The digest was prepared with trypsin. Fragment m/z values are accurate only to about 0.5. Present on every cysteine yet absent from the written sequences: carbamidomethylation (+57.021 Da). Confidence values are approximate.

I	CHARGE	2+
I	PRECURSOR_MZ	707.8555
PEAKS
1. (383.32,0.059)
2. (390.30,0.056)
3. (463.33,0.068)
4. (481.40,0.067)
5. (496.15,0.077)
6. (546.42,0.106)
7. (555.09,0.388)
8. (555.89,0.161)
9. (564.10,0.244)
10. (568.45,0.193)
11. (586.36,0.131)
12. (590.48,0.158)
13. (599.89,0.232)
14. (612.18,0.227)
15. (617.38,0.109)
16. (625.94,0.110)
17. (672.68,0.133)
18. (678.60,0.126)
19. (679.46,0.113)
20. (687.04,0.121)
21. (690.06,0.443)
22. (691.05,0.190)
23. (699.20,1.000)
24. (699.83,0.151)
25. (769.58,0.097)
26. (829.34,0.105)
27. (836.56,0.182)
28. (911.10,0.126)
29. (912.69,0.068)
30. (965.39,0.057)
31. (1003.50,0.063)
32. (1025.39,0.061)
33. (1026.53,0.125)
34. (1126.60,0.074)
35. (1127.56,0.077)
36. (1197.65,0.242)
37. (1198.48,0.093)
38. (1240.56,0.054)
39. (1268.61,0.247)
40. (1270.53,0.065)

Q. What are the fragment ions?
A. 390.30 y4, 829.34 y8, 1003.50 y10, 586.36 b6, 1025.39 b10, 1126.60 b11, 1197.65 b12, 1268.61 b13, 481.40 b5-18, 568.45 b6-18, 699.20 parent-18^2, 1198.48 b12 isotope

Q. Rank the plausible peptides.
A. RPSASSPNNNTAAK (99%)

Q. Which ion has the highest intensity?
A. Peak at m/z 699.20, assigned parent-18^2: the whole peptide after loss of water.

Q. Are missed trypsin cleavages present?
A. Count: 0.

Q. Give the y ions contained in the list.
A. y4, y8 and y10.